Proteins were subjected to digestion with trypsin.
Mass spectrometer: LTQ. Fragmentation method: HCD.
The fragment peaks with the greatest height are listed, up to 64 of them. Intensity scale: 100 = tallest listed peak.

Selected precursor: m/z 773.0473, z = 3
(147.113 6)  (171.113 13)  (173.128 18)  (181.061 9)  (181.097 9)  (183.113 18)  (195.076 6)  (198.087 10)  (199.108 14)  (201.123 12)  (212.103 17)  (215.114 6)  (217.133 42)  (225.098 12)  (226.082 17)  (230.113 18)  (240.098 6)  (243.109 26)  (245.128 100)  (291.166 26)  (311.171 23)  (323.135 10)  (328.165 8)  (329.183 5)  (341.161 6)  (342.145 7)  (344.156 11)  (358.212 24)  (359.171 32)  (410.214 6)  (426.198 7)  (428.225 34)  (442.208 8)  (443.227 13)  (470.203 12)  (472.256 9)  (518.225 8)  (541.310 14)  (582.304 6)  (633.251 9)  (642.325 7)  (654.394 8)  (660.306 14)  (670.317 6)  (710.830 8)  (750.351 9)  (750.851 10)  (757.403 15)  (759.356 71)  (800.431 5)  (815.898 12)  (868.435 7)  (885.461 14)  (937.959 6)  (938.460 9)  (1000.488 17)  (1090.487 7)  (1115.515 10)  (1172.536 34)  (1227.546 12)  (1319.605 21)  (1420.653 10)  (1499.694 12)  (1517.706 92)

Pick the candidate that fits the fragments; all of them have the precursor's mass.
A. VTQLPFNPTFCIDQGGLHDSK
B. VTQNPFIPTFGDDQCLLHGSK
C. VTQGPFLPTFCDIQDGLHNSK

Option B, VTQNPFIPTFGDDQCLLHGSK.

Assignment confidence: high, 99%
Assignments: 245.13 [internal PF]; 1517.71 [y14]; 759.36 [y14++]; 217.13 [internal PF-CO]; 1172.54 [y11]; 428.23 [y4]; 359.17 [internal NPF]; 243.11 [internal QN]; 291.17 [y3]; 358.21 [internal PFI]; 311.17 [b3-H2O]; 1319.61 [y12]; 173.13 [a2]; 230.11 [internal TQ]; 183.11 [b2-H2O]; 212.10 [internal NP]; 1000.49 [y9]; 757.40 [y7]; 885.46 [y8]; 199.11 [internal PT]; 660.31 [y12++]; 541.31 [y5]; 443.23 [b4]; 171.11 [internal PT-CO]; 1499.69 [y14-H2O]; 815.90 [y15++]; 201.12 [b2]; 344.16 [internal TQN]; 750.85 [y14-H2O++ M+1]; 1420.65 [y13]; 1115.52 [y10]; 750.35 [y14-H2O++]; 938.46 [y17++ M+1]; 472.26 [internal NPFI]; 181.10 [internal PT-H2O]; 633.25 [internal PTFGDD]; 518.23 [internal PTFGD]; 654.39 [y6]; 710.83 [y13++]; 868.44 [y8-NH3]; 426.20 [b4-NH3]; 937.96 [y17++]; 215.11 [internal QN-CO]; 147.11 [y1]; 670.32 [b6-NH3]; 410.21 [y4-H2O]; 800.43 [b7]; 329.18 [b3]